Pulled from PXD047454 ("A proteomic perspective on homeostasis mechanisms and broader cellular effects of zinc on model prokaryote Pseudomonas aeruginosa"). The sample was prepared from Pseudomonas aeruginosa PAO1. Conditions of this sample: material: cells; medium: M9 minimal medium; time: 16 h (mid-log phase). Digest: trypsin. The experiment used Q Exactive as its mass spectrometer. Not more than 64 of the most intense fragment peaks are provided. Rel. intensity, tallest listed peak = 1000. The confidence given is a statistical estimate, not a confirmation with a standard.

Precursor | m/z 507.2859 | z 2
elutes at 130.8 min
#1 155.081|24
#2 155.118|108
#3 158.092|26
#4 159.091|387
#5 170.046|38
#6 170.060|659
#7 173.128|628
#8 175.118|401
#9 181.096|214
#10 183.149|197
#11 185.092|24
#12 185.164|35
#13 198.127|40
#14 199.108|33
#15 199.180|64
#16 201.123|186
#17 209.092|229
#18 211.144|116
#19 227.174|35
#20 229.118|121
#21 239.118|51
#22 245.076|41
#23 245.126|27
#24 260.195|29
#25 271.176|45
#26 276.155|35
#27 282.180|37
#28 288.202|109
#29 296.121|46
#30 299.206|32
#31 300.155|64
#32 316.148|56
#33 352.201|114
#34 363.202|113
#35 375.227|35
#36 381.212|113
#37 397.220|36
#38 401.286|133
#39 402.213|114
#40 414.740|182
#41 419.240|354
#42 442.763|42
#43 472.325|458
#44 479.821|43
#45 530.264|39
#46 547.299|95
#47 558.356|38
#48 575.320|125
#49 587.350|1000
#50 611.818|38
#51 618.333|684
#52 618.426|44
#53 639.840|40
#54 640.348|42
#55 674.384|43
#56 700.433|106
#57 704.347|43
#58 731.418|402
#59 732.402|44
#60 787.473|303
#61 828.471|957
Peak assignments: 587.350: y5 | 472.325: y4 | 175.118: y1 | 787.473: y7 | 209.092: b2-H2O | 401.286: y3 | 288.202: y2 | 700.433: y6 | 300.155: internal-IDA | 316.148: internal-SID | 296.121: b3-H2O | 271.176: y2-NH3 | 442.763: y8 2+ | 199.108: a2 | 158.092: y1-NH3
Possible identities: {"EPSIDALLR": "secure, 99%"}
Modified residues: none | Share of listed intensity explained: 31% | Bonds covered: 8 of 8 | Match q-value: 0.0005 | Protein match: oligopeptidase A (prlC, Q9I765)